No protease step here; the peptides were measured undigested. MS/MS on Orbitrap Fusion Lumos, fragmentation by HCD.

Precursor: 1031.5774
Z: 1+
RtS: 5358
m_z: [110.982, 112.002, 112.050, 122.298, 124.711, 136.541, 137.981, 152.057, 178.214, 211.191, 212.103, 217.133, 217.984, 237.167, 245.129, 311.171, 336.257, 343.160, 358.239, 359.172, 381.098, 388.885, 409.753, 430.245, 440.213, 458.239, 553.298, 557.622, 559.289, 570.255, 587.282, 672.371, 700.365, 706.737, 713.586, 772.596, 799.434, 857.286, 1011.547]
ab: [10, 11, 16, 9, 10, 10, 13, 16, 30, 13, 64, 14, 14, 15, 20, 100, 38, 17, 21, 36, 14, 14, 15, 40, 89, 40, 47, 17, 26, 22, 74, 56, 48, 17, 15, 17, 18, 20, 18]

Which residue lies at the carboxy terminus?
That is leucine or isoleucine (L/I).

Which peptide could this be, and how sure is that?
FPNVEIVTI
Estimated probability: 0.99

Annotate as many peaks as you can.
a2 217.13
b2 245.13
internal PNV 311.17
internal NVE 343.16
b3 359.17
a4 430.25
internal PNVE 440.21
b4 458.24
internal PNVEI 553.30
a5 559.29
b5-17 570.26
b5 587.28
a6 672.37
b6 700.37
b7 799.43

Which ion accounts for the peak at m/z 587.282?
The ion at m/z 587.282 is b5, corresponding to the first 5 residues (FPNVE), charge 1+.

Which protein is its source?
BCL-6 corepressor (BCOR, Q6W2J9), residues 1684 to 1692.

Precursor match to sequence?
From the calculated m/z, 1031.5772, an error of +0.2 ppm follows.